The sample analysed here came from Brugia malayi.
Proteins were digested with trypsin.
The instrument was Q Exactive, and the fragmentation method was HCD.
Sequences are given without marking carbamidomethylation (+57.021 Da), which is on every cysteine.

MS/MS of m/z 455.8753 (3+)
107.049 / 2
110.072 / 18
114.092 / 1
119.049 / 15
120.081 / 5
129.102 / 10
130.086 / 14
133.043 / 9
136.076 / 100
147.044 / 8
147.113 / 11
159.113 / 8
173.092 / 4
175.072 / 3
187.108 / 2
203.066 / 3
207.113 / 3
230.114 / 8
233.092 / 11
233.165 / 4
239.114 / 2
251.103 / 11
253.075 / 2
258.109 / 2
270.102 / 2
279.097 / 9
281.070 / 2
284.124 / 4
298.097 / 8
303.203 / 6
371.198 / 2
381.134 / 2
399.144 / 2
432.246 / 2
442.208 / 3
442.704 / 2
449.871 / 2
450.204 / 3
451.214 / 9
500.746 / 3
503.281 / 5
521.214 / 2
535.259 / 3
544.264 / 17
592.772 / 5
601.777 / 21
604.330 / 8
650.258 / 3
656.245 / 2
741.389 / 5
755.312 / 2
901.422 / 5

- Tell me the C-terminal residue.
  K (lysine).

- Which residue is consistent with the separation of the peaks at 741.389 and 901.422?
  The residue mass of cysteine (C) with carbamidomethylation is 160.031, which matches the gap of 160.033.

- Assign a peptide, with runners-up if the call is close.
  YDSVCHTAEGVK 99%

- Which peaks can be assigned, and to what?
  imm. Y: 136.08
y11++: 601.78
imm. H: 110.07
y10++: 544.26
y1-NH3+: 130.09
y1+: 147.11
a2+: 251.10
y1-H2O+: 129.10
y8++: 451.21
b2+: 279.10
imm. C(cam): 133.04
CH internal: 298.10
SV-CO internal: 159.11
y6+: 604.33
y3+: 303.20
y7+: 741.39
y8+: 901.42
y11-H2O++: 592.77
y5+: 503.28
TA internal: 173.09
precursor-NH3+++: 450.20
y10-H2O++: 535.26
y8-H2O++: 442.21
DS internal: 203.07
DS-CO internal: 175.07
y9++: 500.75
HT internal: 239.11
y7++: 371.20
AEG internal: 258.11
CH-CO internal: 270.10
y8-NH3++: 442.70
CHT internal: 399.14
CHT-H2O internal: 381.13
precursor-H2O+++: 449.87
SV internal: 187.11
y4+: 432.25

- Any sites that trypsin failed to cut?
  Zero missed sites.

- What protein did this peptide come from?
  Phosphoenolpyruvate carboxykinase [GTP] (bma-pck-1, A0A0J9XT10), residues 167 to 178.